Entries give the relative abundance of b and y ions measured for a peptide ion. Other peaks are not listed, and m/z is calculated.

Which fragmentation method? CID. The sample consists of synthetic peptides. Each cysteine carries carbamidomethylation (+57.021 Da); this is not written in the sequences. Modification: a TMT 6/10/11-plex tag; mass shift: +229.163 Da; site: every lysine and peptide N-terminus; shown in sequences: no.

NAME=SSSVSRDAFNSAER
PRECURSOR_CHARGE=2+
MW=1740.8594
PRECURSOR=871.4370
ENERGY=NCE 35
# mass/charge, height %, assignment
304.162, 1, y2+
317.202, 3, b1+
375.199, 3, y3+
397.693, 2, y7++
404.234, 2, b2+
462.231, 5, y4+
474.751, 4, b7++
491.266, 6, b3+
533.257, 1, y9++
576.274, 4, y5+
583.804, 3, b9++
590.335, 7, b4+
626.307, 3, y11++
640.825, 5, b10++
669.823, 3, y12++
677.367, 5, b5+
684.341, 6, b11++
713.339, 18, y13++
719.860, 10, b12++
723.342, 4, y6+
784.381, 34, b13++
794.379, 100, y7+
833.468, 13, b6+
909.406, 20, y8+
948.495, 72, b7+
1019.532, 2, b8+
1152.539, 1, y10+
1166.600, 4, b9+
1251.608, 1, y11+
1280.643, 3, b10+
1367.675, 2, b11+
1438.712, 3, b12+
1567.755, 29, b13+

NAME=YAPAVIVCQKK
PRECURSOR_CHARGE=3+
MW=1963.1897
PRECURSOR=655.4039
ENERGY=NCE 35
# mass/charge, height %, assignment
367.270, 3, y2++
376.276, 13, y1+
393.234, 32, b1+
431.300, 3, y3++
464.271, 32, b2+
511.315, 21, y4++
561.323, 22, b3+
617.391, 16, y6++
632.361, 11, b4+
666.926, 6, y7++
702.444, 5, y8++
731.429, 28, b5+
733.534, 11, y2+
750.970, 100, y9++
786.489, 55, y10++
794.968, 18, b10++
844.513, 16, b6+
861.592, 6, y3+
943.581, 7, b7+
1021.623, 16, y4+
1103.612, 2, b8+
1120.691, 9, y5+
1233.775, 4, y6+

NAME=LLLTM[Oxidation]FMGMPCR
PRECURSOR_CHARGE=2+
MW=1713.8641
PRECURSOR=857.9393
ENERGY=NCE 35
# mass/charge, height %, assignment
335.150, 1, y2+
343.254, 84, b1+
376.156, 26, y6++
432.202, 65, y3+
449.690, 2, y7++
456.338, 100, b2+
523.208, 4, y8++
563.243, 20, y4+
569.422, 89, b3+
573.732, 4, y9++
620.264, 59, y5+
630.274, 5, y10++
670.470, 52, b4+
686.816, 8, y11++
751.305, 41, y6+
817.505, 56, b5+
898.373, 48, y7+
964.574, 26, b6+
1045.409, 25, y8+
1095.614, 32, b7+
1146.456, 55, y9+
1152.636, 32, b8+
1259.540, 47, y10+
1283.676, 72, b9+
1372.624, 53, y11+
1380.729, 2, b10+
1540.760, 13, b11+

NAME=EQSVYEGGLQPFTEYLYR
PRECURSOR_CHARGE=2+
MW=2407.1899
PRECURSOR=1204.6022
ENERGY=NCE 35
# mass/charge, height %, assignment
359.213, 6, b1+
451.266, 2, y3+
487.271, 14, b2+
574.303, 23, b3+
614.330, 19, y4+
673.372, 34, b4+
743.372, 6, y5+
836.435, 32, b5+
844.420, 9, y6+
917.954, 1, y15++
961.470, 1, y16++
965.478, 57, b6+
991.488, 6, y7+
1022.499, 16, b7+
1025.500, 1, y17++
1079.521, 28, b8+
1088.541, 100, y8+
1192.605, 10, b9+
1216.600, 9, y9+
1320.663, 71, b10+
1329.684, 9, y10+
1386.705, 14, y11+
1443.727, 73, y12+
1564.785, 6, b12+
1572.769, 23, y13+
1665.832, 3, b13+
1735.833, 35, y14+
1794.875, 7, b14+
1834.901, 8, y15+
1921.933, 10, y16+
1957.938, 3, b15+